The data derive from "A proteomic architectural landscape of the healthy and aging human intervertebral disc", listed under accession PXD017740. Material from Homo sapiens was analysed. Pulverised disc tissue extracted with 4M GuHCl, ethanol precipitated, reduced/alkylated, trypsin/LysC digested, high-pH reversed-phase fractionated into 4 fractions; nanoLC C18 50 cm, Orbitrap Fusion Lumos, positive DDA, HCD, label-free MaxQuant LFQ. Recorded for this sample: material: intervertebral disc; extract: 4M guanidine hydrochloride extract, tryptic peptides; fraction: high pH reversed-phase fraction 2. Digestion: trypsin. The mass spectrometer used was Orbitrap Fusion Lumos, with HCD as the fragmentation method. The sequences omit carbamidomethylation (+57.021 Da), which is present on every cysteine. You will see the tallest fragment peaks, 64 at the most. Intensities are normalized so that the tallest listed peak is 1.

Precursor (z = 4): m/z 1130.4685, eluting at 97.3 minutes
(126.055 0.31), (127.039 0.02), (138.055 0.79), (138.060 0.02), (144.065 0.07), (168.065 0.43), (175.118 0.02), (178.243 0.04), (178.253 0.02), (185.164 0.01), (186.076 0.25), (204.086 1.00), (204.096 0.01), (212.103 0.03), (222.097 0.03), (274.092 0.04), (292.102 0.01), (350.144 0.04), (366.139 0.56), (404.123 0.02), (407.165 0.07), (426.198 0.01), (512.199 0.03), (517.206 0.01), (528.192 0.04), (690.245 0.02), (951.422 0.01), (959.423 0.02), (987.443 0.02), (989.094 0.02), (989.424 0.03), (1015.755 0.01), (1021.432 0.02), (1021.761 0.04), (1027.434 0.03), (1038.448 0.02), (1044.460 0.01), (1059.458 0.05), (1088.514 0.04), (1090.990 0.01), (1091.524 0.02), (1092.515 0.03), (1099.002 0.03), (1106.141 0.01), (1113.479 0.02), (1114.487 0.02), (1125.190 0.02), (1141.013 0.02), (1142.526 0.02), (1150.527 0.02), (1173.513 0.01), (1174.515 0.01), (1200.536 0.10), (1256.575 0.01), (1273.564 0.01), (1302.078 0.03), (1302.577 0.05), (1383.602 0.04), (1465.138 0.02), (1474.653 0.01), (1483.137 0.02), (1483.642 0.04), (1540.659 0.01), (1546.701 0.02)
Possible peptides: unidentified
Measured neutral mass: 4517.845 Da